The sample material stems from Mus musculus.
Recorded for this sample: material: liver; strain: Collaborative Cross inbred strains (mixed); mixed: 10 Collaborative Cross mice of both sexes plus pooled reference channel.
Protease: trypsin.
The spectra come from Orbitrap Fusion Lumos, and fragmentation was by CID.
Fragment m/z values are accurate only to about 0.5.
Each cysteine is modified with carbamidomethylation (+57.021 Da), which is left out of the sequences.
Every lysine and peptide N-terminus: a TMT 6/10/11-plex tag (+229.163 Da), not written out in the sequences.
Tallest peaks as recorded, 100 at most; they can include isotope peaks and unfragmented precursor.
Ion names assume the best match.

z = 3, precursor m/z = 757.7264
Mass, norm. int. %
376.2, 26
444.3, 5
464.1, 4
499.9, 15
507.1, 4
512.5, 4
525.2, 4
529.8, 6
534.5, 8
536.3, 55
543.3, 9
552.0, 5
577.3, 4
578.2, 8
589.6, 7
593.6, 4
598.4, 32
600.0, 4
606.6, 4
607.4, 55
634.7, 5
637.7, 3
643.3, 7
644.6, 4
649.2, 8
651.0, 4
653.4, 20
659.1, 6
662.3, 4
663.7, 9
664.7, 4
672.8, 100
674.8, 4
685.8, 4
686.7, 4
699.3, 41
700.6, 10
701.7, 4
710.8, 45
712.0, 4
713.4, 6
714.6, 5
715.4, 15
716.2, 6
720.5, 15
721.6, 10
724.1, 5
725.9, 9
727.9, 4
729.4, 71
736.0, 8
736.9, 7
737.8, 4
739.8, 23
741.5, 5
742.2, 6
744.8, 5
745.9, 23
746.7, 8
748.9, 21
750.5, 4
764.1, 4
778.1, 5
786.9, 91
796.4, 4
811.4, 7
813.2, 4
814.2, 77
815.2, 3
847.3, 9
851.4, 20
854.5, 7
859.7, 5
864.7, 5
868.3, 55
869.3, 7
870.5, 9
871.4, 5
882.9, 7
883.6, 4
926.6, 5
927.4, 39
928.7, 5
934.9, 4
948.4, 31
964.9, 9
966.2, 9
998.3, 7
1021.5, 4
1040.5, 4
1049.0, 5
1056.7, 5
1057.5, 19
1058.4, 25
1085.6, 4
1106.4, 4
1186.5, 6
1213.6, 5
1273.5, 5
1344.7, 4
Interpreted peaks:
- 376.2: y1 +K
- 536.3: y2 +C
- 699.3: y3 +Y
- 814.2: y4 +D
- 927.4: y5 +L
- 1058.4: y6 +M
- 1186.5: y7 +Q
- 1273.5: y8 +S
- 643.3: b3 +HLY
- 870.5: b5 +LN
- 499.9: b6++ +Q
- 1085.6: b7 +S
- 543.3: b7++
- 1213.6: b8 +Q
- 607.4: b8++
- 1344.7: b9 +M
- 672.8: b9++
- 729.4: b10++ +L
- 786.9: b11++ +D
- 868.3: b12++ +Y
- 948.4: b13++ +C
- 796.4: y4-H2O
- 1040.5: y6-H2O
- 598.4: b8-H2O++
- 663.7: b9-H2O++
- 720.5: b10-H2O++
- 815.2: y4 isotope
- 871.4: b5 isotope
Best hit: HLYLNQSQMLDYCK (prob. 0.99)
Modifications: only the fixed ones | Elemental formula: C95[13C]8H161N23[15N]2O28S2 | Calculated monoisotopic mass: 2270.1593 Da | Error: -0.9 ppm | Bond coverage: 10 of 13 | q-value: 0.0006 | Organism: Mus musculus | Order not fixed by the main ion series: H1-Y3, L4-N5